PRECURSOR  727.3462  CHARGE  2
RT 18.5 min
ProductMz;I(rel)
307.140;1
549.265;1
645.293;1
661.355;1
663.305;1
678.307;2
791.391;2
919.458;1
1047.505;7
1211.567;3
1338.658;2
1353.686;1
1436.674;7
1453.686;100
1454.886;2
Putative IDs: {"DKYGAQLEEIC[Carbamidomethyl]K": 0.90}
PTMs: carbamidomethylation on C11 | Molecular formula: C62H100N16O22S | Theoretical neutral mass: 1452.6919 Da | Explained intensity: 88% | Bonds covered: 6 of 11 | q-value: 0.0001 | Source protein: adenosine kinase (PDIGIT_LOCUS9495, A0A9W4XSX1) | Organism: Periconia digitata | Order taken from the database: K2-Y3, G4-Q6, E9-I10, C11-K12
Assigned peaks: {"307.14": "y2 +C[Carbamidomethyl]K", "549.27": "y4 +EI", "678.31": "y5 +E", "791.39": "y6 +L", "1047.51": "y9 +GAQ", "1338.66": "y11 +KY", "663.31": "b6", "645.29": "b6-H2O", "1453.69": "prec"}

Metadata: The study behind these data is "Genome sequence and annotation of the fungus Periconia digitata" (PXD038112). In terms of species, the sample is from Periconia digitata. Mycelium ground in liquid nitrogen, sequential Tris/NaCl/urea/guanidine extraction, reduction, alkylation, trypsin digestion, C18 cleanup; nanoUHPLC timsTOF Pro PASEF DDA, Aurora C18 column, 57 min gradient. Conditions of this sample: strain: Y3 (CNCM I-4278); material: mycelium. For digestion, trypsin was used. Acquired on timsTOF Pro.